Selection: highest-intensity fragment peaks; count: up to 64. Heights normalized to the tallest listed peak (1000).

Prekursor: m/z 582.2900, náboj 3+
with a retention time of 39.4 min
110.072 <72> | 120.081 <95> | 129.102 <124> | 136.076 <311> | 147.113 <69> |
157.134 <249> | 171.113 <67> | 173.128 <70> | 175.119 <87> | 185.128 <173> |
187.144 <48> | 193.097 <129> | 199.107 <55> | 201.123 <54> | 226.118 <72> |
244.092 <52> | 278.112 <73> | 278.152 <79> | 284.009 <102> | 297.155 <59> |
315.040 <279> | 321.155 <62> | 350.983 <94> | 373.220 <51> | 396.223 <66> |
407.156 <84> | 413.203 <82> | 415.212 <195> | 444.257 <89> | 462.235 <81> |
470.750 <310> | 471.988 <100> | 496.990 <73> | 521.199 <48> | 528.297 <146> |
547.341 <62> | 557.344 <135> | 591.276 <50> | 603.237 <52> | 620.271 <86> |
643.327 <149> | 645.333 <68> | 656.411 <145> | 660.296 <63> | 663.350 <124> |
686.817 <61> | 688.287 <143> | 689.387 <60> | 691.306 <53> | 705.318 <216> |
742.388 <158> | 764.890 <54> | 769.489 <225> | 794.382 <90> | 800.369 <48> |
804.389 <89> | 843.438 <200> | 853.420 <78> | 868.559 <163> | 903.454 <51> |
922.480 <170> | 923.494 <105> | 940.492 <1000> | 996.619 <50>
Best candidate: LAGGYEN[+0.9840]VPTVDIHMK (70%); alternatively LAGGYENVPTVDIHMK at M+1 (30%)
The extra dalton could be deamidation or an isotope peak.
Protein's organism: Homo sapiens | Measured neutral mass: 1743.848 Da
Ion assignments for the first candidate:
- imm(H), 110.072
- y1-H2O, 129.102
- imm(Y), 136.076
- y1, 147.113
- a2, 157.134
- internal PT-CO, 171.113
- internal TV-CO, 173.128
- b2, 185.128
- internal PT, 199.107
- internal TV, 201.123
- internal GGY, 278.112
- y2, 278.152
- internal GGYE, 407.156
- internal N[+0.9840]VPT, 413.203
- y3, 415.212
- b5, 462.235
- y8^2, 470.750
- y4, 528.297
- b6, 591.276
- y5, 643.327
- internal PTVDIH, 663.350
- b7-H2O, 688.287
- y6, 742.388
- y7, 843.438
- y8-H2O, 922.480
- y8, 940.492

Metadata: This one is from Homo sapiens. enzyme=trypsin. Precursors were fragmented using HCD.